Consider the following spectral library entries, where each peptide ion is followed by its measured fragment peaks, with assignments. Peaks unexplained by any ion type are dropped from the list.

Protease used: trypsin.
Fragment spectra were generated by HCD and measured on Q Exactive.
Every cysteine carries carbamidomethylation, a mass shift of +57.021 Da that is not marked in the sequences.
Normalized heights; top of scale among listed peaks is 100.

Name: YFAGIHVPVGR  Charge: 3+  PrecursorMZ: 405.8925
86.097 (int. 35)(immonium L/I) 110.072 (int. 23)(immonium H) 120.081 (int. 31)(immonium F) 136.076 (int. 100)(immonium Y)
158.092 (int. 2)(y_1-NH3) 169.134 (int. 3)(int VP-CO) 175.119 (int. 9)(y_1) 191.118 (int. 4)(int FA-CO)
197.128 (int. 2)(int VP) 209.140 (int. 6)(int HV-CO) 214.634 (int. 6)(y_4++) 219.112 (int. 4)(int FA)
232.140 (int. 3)(y_2) 237.134 (int. 10)(int HV) 242.149 (int. 2)(int AGI) 276.134 (int. 7)(int FAG)
283.144 (int. 38)(a_2) 308.171 (int. 6)(int GIH) 311.139 (int. 7)(b_2) 331.209 (int. 2)(y_3)
332.698 (int. 18)(y_6++) 345.174 (int. 4)(b_6++) 379.208 (int. 15)(int AGIH) 389.238 (int. 2)(y_7++)
411.235 (int. 3)(y_4-NH3) 417.750 (int. 6)(y_8++) 428.261 (int. 80)(y_4) 453.269 (int. 27)(y_9++)
526.803 (int. 15)(y_10++) 527.329 (int. 26)(y_5) 664.388 (int. 20)(y_6) 689.342 (int. 3)(b_6)
834.495 (int. 4)(y_8)
Probability correct: 99%

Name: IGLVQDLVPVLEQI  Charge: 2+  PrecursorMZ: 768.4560
132.102 (int. 10)(y_1) 169.133 (int. 16)(int VP-CO) 197.128 (int. 45)(int VP) 240.097 (int. 48)(int EQ-H2O)
242.149 (int. 73)(y_2-H2O) 243.133 (int. 81)(y_2-NH3) 258.108 (int. 20)(int EQ) 260.160 (int. 52)(y_2)
284.196 (int. 17)(b_3) 310.212 (int. 28)(int LVP) 328.186 (int. 12)(int DLV) 343.161 (int. 9)(int VQD)
357.176 (int. 11)(int QDL) 371.192 (int. 39)(y_3-H2O) 372.174 (int. 14)(y_3-NH3) 383.264 (int. 13)(b_4)
389.202 (int. 14)(y_3) 439.257 (int. 44)(int PVLE) 502.288 (int. 13)(y_4) 511.324 (int. 8)(b_5)
567.313 (int. 44)(int PVLEQ) 608.341 (int. 14)(b_6-H2O) 609.327 (int. 13)(b_6-NH3) 626.350 (int. 30)(b_6)
680.398 (int. 16)(y_6-H2O) 681.383 (int. 15)(y_6-NH3) 698.407 (int. 100)(y_6) 721.425 (int. 10)(b_7-H2O)
739.434 (int. 36)(b_7) 797.473 (int. 8)(y_7) 810.503 (int. 13)(a_8) 820.487 (int. 10)(b_8-H2O)
838.504 (int. 72)(b_8) 935.560 (int. 11)(b_9) 1034.625 (int. 33)(b_10)
Probability correct: 99%